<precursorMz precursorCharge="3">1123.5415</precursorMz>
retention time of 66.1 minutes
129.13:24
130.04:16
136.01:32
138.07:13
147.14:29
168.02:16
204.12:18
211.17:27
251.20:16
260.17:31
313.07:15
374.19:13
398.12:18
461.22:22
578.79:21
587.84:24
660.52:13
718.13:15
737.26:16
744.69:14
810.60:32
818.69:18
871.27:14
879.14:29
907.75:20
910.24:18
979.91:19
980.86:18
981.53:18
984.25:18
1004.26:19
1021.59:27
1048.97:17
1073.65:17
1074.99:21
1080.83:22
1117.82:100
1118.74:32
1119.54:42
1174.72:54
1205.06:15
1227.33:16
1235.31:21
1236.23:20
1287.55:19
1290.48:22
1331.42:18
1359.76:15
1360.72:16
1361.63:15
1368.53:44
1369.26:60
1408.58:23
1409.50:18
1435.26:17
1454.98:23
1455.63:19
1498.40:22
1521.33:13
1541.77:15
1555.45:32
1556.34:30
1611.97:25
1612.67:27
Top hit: RTPMFYNYTYAPEDTEVLRPYSNVSNLK [99%]
Molecular formula: C152H226N38O47S
Precursor error: -4.6 ppm
Share of listed intensity explained: 42%
Bond coverage: 10 of 27
From protein: Myotubularin-related protein 5 (Sbf1, Q6ZPE2)
Location: 1563-1590
Observed mass: 3367.603 Da
Matched peaks:
y(1): 147.14
y(2): 260.17
y(3): 374.19
y(4): 461.22
y(9): 1021.59
y(14)²⁺: 810.60
y(22)²⁺: 1287.55
y(23)²⁺: 1368.53
b(9)²⁺: 587.84
b(11): 1408.58
b(19)²⁺: 1174.72
b(24)²⁺: 1454.98
b(25)²⁺: 1498.40
b(26)²⁺: 1555.45
b(27)²⁺: 1611.97
b(27)³⁺: 1074.99
y(23)-H2O²⁺: 1359.76
a(1): 129.13
prec-H2O³⁺: 1117.82
Imm-Y: 136.01
b(11) 13C: 1409.50

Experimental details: The sample was obtained from Mus musculus. Sample conditions: strain: Swiss; material: brain synaptic membrane fraction; time: postnatal day 15; extract: co-immunoprecipitation, on-bead tryptic digest. Protein cleavage by trypsin. Fragmentation by HCD; spectra measured on Orbitrap Fusion. The fragment scans are low resolution (about ±0.5 m/z).